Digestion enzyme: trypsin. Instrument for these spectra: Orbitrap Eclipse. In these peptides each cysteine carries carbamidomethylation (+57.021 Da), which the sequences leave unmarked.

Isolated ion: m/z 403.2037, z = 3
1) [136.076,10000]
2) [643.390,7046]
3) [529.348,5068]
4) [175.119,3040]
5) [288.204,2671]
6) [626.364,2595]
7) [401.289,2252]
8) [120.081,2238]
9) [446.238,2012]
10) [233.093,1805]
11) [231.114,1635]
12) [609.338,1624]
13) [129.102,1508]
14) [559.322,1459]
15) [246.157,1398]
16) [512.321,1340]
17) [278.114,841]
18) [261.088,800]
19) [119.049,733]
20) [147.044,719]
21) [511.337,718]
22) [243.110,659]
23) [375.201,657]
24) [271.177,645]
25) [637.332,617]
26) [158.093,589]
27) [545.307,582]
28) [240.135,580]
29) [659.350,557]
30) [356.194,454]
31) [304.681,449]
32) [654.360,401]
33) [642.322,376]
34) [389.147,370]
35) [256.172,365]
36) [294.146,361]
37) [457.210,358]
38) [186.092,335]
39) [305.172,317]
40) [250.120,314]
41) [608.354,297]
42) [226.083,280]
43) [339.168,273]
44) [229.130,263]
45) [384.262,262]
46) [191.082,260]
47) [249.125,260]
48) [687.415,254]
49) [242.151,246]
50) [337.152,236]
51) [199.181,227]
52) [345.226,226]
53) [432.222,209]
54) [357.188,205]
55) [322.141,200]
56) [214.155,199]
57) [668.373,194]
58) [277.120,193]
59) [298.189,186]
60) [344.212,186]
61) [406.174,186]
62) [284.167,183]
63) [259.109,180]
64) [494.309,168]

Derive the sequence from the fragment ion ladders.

The neutral mass calculated from the precursor m/z 403.2037 and charge 3+ is 1206.589 Da.

y-ion series, C-terminus onward, starting at 19.018 (water plus a proton):
y1 175.119: +156.101 = R
y2 246.157: +71.038 = A
y3 375.201: +129.044 = E
y4 446.238: +71.037 = A
y5 559.322: +113.084 = L/I
y6 687.415: +128.093 = K
MH+ - last y ion: 520.18 = residues left unassigned

The steps fix [520.18]KLAEAR, where a mass stands for residues that they leave open. Each L may be isoleucine.

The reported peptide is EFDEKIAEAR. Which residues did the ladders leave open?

The gap of 520.18 is EFDE, calculated 520.181.
The peptide's calculated mass is 1206.588 Da.

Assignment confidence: 99%
Annotation: F immonium at 120.081, y1-NH3+ at 158.093, y1+ at 175.119, y2-NH3+ at 229.130, y2+ at 246.157, a2+ at 249.125, b2-H2O+ at 259.109, b2+ at 277.120, y6++ at 344.212, y3-H2O+ at 357.188, y3+ at 375.201, y4+ at 446.238, y5+ at 559.322, y6+ at 687.415